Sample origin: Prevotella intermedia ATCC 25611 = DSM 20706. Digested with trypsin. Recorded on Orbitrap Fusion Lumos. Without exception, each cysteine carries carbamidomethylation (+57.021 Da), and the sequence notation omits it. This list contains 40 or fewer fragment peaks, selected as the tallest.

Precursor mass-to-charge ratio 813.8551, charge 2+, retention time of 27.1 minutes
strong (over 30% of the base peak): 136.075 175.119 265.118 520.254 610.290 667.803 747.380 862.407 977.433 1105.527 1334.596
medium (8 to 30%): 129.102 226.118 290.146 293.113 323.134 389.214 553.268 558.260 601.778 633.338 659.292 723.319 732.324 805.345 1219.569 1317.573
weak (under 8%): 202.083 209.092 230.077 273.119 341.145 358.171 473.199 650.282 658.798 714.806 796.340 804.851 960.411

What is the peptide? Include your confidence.
YEN[Deamidated]NKDDNIMVDR
Probability: 0.98

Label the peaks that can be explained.
  175.119 y1
  290.146 y2
  389.214 y3
  520.254 y4
  633.338 y5
  747.380 y6
  862.407 y7
  977.433 y8
  1105.527 y9
  553.268 y9^2
  1219.569 y10
  610.290 y10^2
  1334.596 y11
  667.803 y11^2
  732.324 y12^2
  293.113 b2
  650.282 b5
  273.119 y2-NH3
  960.411 y8-NH3
  601.778 y10-NH3^2
  1317.573 y11-NH3
  658.798 y11-H2O^2
  659.292 y11-NH3^2
  723.319 y12-H2O^2
  265.118 a2
  804.851 parent-H2O^2
  805.345 parent-NH3^2
  202.083 int(N[Deamidated]N-CO)
  230.077 int(N[Deamidated]N)
  358.171 int(N[Deamidated]NK)
  473.199 int(N[Deamidated]NKD)
  136.075 Imm-Y